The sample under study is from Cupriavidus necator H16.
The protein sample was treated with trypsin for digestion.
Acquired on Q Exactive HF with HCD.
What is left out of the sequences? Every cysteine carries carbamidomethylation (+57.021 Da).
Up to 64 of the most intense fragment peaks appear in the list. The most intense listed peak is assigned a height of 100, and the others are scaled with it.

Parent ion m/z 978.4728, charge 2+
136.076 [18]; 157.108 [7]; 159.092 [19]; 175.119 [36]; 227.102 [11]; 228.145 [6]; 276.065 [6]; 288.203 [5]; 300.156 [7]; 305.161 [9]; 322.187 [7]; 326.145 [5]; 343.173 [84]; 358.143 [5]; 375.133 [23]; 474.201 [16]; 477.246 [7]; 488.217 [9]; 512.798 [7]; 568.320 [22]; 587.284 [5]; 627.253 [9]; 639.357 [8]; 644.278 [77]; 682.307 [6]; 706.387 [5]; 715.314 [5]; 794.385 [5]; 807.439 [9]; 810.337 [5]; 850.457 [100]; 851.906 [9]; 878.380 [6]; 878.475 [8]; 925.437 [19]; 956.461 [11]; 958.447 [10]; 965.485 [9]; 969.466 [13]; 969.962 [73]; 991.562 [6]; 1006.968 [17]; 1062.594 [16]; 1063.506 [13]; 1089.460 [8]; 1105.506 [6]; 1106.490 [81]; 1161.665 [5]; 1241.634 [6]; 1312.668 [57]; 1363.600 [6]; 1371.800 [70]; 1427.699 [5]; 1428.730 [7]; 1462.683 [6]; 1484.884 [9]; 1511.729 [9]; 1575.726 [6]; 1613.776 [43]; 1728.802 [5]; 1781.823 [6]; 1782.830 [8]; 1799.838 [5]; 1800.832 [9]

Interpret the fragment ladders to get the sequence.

Precursor: m/z 978.4728; charge: 2+; neutral mass: 1954.931 Da.

y series from the C-terminal end, starting value H2O + H+ (19.018):
y1 175.119: +156.101 = R
y2 322.187: +147.068 = F
y ion 850.457: +528.270 = an open gap
y ion 965.485: +115.028 = D
y ion 1241.634: +276.149 = a gap, perhaps L/I + Y
y ion 1312.668: +71.034 = A
y ion 1427.699: +115.031 = D
y ion 1613.776: +186.077 = W
y ion 1728.802: +115.026 = D
y ion 1799.838: +71.036 = A
Remainder from the last y ion to MH+: 156.10 = R

b ladder, read from the N-terminal end, beginning with a proton (1.007):
b2 228.145: +227.138 = a gap, perhaps A + R, or L/I + N, or Q + V
b3 343.173: +115.028 = D
b5 644.278: +301.105 = a gap, perhaps D + W
b6 715.314: +71.036 = A
b7 878.380: +163.066 = Y
b9 1106.490: +228.110 = a gap, perhaps D + L/I, or E + V, or M + P
b11 1363.600: +257.110 = a gap, perhaps A + W, or E + Q
b12 1462.683: +99.083 = V
b ion 1781.823: +319.140 = an open gap
Remainder from the last b ion to MH+ minus water: 156.10 = R

The complement of y 965.485 lies 113.08 from b 878.380: L/I
The complement of y 322.187 lies 172.08 from b 1462.683: a gap, perhaps A + T

These steps get as far as RADWDAYLD<257.110>V<172.08>FR, leaving the gaps open. L stands for leucine or isoleucine, which have the same mass.

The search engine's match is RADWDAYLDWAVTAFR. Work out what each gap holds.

WA weighs 257.116, for the gap of 257.110.
TA weighs 172.085, for the gap of 172.08.
Peptide mass: 1954.933 Da (calculated).

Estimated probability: 99%
Peaks accounted for:
imm(Y): 136.076
y1-H2O: 157.108
imm(W): 159.092
y1: 175.119
b2: 228.145
y2-NH3: 305.161
y2: 322.187
b3-NH3: 326.145
b3: 343.173
y4-NH3: 477.246
b5-NH3: 627.253
b5: 644.278
b11²⁺: 682.307
b6: 715.314
y7: 850.457
b7: 878.380
y8: 965.485
precursor-H2O²⁺: 969.466
precursor-NH3²⁺: 969.962
b9-NH3: 1089.460
b9: 1106.490
y10: 1241.634
y11: 1312.668
b11: 1363.600
y12: 1427.699
b12: 1462.683
y13: 1613.776
y14: 1728.802
b15: 1781.823
b15+i: 1782.830
y15: 1799.838
y15+i: 1800.832